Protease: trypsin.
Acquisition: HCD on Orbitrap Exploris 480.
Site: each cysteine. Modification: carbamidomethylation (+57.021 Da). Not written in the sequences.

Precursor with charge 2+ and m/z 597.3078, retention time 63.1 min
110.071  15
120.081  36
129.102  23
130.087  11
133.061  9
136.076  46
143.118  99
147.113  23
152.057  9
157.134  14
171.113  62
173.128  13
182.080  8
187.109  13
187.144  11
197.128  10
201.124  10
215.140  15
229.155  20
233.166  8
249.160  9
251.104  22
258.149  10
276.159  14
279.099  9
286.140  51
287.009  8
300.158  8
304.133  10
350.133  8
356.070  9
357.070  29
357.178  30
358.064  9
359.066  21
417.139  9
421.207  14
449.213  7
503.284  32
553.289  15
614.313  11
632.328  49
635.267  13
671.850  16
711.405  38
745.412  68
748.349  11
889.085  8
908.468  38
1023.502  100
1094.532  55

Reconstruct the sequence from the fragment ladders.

For the precursor at m/z 597.3078 in charge state 2+, the neutral mass is 1192.601 Da.

y ions: C-terminus first, starting mass water plus a proton (19.018):
y1 147.113: +128.095 = K
y2 276.159: +129.046 = E
y4 503.284: +227.125 = a gap, perhaps A + R, or L/I + N, or Q + V
y5 632.328: +129.044 = E
y6 745.412: +113.084 = L/I
y7 908.468: +163.056 = Y
y8 1023.502: +115.034 = D
y9 1094.532: +71.030 = A
From the last y ion to the whole peptide (MH+): 99.08 = V

The b-ion series, read from the N-terminus, with a start of 1.007 (one proton):
b2 171.113: +170.106 = a gap, perhaps A + V, or G + L/I
b3 286.140: +115.027 = D

Reading, N- to C-terminus: VADYLE<227.125>EK (unresolved stretches are given as masses). L stands for leucine or isoleucine, which have the same mass.

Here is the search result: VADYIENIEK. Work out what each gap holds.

The gap of 227.125 is NI, calculated 227.127.
Its calculated mass is 1192.598 Da, and the precursor gives 1192.601.

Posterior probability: 99%
Assignments: y8 1023.502 | a2 143.118 | y6 745.412 | b2 171.113 | y9 1094.532 | b3 286.140 | y5 632.328 | imm. Y 136.076 | y7 908.468 | y4 503.284 | IEN internal 357.178 | y1 147.113 | y1-18 129.102 | DY-28 internal 251.104 | y2 276.159 | y5-18 614.313 | y1-17 130.087 | a3 258.149 | DY internal 279.099 | ADY internal 350.133